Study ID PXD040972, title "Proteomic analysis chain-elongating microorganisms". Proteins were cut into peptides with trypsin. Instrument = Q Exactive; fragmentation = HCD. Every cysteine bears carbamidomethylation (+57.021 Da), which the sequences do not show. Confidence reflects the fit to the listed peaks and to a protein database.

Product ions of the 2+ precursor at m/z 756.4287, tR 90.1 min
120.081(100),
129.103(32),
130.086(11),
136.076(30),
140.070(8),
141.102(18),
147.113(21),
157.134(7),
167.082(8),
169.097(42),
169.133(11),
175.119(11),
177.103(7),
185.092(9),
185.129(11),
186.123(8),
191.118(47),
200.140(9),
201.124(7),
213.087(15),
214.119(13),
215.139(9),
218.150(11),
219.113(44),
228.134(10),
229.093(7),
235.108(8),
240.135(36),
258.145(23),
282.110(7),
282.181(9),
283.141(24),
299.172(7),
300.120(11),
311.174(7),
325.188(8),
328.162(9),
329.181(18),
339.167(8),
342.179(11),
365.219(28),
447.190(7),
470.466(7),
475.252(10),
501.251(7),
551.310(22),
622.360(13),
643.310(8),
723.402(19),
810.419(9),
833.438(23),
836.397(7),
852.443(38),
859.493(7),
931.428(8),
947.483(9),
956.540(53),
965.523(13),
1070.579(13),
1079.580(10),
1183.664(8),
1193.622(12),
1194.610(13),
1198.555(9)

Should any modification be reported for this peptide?
Nope.

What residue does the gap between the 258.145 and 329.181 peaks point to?
Difference 71.036, in line with alanine (A) (residue mass 71.037).

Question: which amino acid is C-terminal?
Residue: lysine (K).

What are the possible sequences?
ASVALNPATLVDNVK
Estimated confidence: near certain, 99%

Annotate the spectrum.
129.103  y1-H2O
130.086  y1-NH3
147.113  y1
240.135  b3-H2O
258.145  b3
311.174  b4-H2O
329.181  b4
475.252  y4
859.493  y8
956.540  y9
1070.579  y10
1183.664  y11

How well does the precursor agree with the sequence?
Calculation gives m/z 756.4250, hence an error of +4.9 ppm.

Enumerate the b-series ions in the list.
b3 and b4.

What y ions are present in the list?
y1, y4, y8, y9, y10 and y11.

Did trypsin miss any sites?
No missed cleavages.